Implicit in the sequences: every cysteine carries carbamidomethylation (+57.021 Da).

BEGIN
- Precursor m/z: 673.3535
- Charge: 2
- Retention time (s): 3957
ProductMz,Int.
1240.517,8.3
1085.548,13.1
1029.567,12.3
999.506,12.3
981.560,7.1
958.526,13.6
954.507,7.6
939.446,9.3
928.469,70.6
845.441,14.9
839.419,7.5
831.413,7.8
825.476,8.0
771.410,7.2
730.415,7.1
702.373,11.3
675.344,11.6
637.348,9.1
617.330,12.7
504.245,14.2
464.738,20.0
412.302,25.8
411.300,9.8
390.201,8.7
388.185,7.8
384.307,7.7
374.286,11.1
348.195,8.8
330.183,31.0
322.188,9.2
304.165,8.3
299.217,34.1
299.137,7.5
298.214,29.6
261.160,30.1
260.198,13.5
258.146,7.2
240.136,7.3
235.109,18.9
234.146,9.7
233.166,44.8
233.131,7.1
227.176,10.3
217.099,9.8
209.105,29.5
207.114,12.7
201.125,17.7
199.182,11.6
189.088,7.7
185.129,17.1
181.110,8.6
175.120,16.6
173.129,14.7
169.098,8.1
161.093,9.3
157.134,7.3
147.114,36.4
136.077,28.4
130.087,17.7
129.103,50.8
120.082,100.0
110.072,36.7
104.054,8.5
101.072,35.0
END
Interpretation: TSQALDIINGGEK 0.99
Modifications: none | Calculated mass: 1344.6885 Da | Precursor error: +2.9 ppm | From protein: Gly-Xaa carboxypeptidase (CAALFM_C403050CA, A0A1D8PLQ3) | Position in protein: 388-400
Labelled peaks: 147.114 -> y1, 390.201 -> y4, 504.245 -> y5, 617.330 -> y6, 730.415 -> y7, 845.441 -> y8, 958.526 -> y9, 1029.567 -> y10, 189.088 -> b2, 388.185 -> b4, 129.103 -> y1-H2O, 130.087 -> y1-NH3, 258.146 -> y2-H2O, 299.137 -> b3-H2O, 161.093 -> a2, 101.072 -> immonium Q

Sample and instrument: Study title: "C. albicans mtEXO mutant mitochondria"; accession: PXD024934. Sample organism: Candida albicans. Recorded for this sample: material: isolated mitochondria; extract: FASP trypsin digest. Cleavage enzyme: trypsin. Recorded with HCD fragmentation (instrument: LTQ Orbitrap Elite).